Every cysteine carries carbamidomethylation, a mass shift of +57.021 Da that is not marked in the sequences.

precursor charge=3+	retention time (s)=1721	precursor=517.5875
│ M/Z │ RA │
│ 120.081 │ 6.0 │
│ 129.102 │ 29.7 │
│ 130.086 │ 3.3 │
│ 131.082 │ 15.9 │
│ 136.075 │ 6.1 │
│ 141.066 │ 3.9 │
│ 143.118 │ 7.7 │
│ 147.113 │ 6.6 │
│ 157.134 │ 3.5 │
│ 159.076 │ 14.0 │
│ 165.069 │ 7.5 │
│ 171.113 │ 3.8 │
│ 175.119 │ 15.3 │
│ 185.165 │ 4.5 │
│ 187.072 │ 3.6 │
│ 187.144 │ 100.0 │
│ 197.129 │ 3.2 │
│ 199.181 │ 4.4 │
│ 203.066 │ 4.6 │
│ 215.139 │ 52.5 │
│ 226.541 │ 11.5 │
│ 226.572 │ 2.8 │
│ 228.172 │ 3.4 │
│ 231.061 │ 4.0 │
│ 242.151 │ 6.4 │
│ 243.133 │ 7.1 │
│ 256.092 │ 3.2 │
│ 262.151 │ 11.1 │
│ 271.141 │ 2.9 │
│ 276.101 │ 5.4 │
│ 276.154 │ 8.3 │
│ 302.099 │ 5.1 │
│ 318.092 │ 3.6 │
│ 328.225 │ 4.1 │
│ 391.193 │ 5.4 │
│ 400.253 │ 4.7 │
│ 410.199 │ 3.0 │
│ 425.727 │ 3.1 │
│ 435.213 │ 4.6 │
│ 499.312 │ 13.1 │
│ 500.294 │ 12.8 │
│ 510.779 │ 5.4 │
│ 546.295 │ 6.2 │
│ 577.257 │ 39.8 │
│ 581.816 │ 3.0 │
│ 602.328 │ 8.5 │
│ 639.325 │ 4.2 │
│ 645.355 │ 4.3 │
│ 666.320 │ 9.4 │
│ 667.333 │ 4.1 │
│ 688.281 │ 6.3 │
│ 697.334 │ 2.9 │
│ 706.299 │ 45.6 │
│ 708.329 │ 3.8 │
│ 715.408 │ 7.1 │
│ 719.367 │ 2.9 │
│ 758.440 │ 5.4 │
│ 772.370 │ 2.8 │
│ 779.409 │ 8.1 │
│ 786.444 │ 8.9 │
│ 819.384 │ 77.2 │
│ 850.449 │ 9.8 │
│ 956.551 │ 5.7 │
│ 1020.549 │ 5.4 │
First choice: ASDDAAGLAISEKM[+15.9949]R (99%)
Calculated monoisotopic mass: 1549.7406 Da; Precursor error: +0.0 ppm; Share of listed intensity explained: 20%; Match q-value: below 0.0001; Source protein: Flagellin (Ferpe_1852, H9UEF9); Location: 39-53; Residues the ladder does not order: A1-S2, G7-L8, S11-M14
Peak annotations:
mz,ion
175.12,y1 +R
666.32,y5
779.41,y6 +I
850.45,y7 +A
425.73,y7^2
1020.55,y9 +GL
510.78,y9^2
546.30,y10^2 +A
581.82,y11^2 +A
639.33,y12^2 +D
159.08,b2 +AS
602.33,y5-CH4SO
715.41,y6-CH4SO
786.44,y7-CH4SO
956.55,y9-CH4SO
141.07,b2-H2O
256.09,b3-H2O
131.08,a2
Probable co-eluting peptide: TLLEGEESR [z=2] - b2 215.14, y2 262.15, b3 328.23, y3 391.19, y5 577.26, y6 706.30, b7 772.37, y7 819.38

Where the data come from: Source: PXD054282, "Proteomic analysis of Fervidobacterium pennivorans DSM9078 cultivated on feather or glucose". Species: Fervidobacterium pennivorans DSM 9078. Digestion was done with trypsin. The mass spectrometer used for acquisition was Orbitrap Exploris 480.